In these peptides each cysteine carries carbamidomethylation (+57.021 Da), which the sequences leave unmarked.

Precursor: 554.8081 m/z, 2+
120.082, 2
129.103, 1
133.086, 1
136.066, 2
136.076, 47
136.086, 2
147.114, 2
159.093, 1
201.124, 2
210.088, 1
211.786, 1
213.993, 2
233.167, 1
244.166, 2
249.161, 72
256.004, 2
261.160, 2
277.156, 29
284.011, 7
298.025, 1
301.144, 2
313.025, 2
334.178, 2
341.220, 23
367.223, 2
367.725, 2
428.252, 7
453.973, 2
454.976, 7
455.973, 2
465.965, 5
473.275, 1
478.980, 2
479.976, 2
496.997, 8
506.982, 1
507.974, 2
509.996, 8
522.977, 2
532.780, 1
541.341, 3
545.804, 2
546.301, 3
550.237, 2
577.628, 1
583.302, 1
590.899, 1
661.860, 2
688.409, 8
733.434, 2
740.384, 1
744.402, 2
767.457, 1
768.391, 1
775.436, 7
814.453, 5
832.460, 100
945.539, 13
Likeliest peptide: YLGSFLSPPK
P(correct): 99%
Chemical formula: C54H81N11O14
Share of listed intensity explained: 80%
Protein match: Poly(A)-specific ribonuclease PARN (PARN, O95453)
Protein's organism: Homo sapiens
Measured neutral mass: 1107.602 Da
Fragment assignments:
m/z 120.082: F immonium
m/z 129.103: y1-H2O
m/z 136.076: Y immonium
m/z 147.114: y1
m/z 201.124: internal LS
m/z 233.167: internal FL-CO
m/z 244.166: y2
m/z 249.161: a2
m/z 261.160: internal FL
m/z 277.156: b2
m/z 334.178: b3
m/z 341.220: y3
m/z 428.252: y4
m/z 473.275: y9(2+)
m/z 541.341: y5
m/z 545.804: prec-H2O(2+)
m/z 546.301: prec-H2O(2+)+i
m/z 688.409: y6
m/z 768.391: b7
m/z 775.436: y7
m/z 814.453: y8-H2O
m/z 832.460: y8
m/z 945.539: y9

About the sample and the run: The biological source of the sample is Homo sapiens. The technique used to fragment the peptides was HCD.